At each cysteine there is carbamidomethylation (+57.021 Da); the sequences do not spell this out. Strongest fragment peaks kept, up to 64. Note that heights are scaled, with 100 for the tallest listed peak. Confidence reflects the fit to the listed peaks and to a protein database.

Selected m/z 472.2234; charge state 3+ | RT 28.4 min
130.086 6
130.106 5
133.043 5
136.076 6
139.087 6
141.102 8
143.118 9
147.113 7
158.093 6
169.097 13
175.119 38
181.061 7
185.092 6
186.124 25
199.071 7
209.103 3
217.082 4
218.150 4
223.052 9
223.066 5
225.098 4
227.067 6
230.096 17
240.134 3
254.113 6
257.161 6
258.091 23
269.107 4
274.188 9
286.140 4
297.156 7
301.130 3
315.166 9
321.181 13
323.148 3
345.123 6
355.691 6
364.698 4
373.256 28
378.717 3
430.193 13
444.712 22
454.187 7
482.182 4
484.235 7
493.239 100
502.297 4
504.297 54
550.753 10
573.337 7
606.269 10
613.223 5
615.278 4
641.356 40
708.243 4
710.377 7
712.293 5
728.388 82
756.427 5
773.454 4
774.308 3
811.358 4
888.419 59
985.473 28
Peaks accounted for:
y1 +R	175.119
y2 +V	274.188
y3 +V	373.256
y4 +M	504.297
y5 +H	641.356
y5++	321.181
y6 +S	728.388
y6++	364.698
y7 +C	888.419
y7++	444.712
y8 +P	985.473
y8++	493.239
y9++ +D	550.753
y10++ +E	615.278
b2 +GK	186.124
b3 +E	315.166
b4 +D	430.193
b7 +PCS	774.308
y1-NH3	158.093
y2-NH3	257.161
y6-H2O	710.377
y6-H2O++	355.691
y8-H2O++	484.235
y10-H2O++	606.269
b2-NH3	169.097
b3-H2O	297.156
internal SH	225.098
internal PC-CO	230.096
internal PC	258.091
internal HM	269.107
internal PCS	345.123
internal PCSH	482.182
internal PCSHM	613.223
internal PCSHMV	712.293
imm. C(cam)	133.043
Candidate sequences: {"GKEDPCSHMVVR": "firm, 99%"}
Calculated monoisotopic mass: 1413.6493 Da
Error: -0.7 ppm
Bond coverage: 10 of 11
Protein match: Peptidase M16C associated domain-containing protein (KK1_033364, A0A151RRD0)
Organism: Cajanus cajan
Neutral mass: 1413.648 Da
Order taken from the database: G1-K2

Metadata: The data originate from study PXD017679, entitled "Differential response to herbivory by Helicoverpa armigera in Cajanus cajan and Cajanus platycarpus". The analysed material came from Cajanus cajan. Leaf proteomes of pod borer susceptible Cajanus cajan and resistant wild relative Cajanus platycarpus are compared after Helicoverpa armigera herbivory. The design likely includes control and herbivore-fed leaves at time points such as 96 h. The sample: material: leaf. Peptides were generated by digestion with trypsin. Mass spectrometer: Q Exactive HF.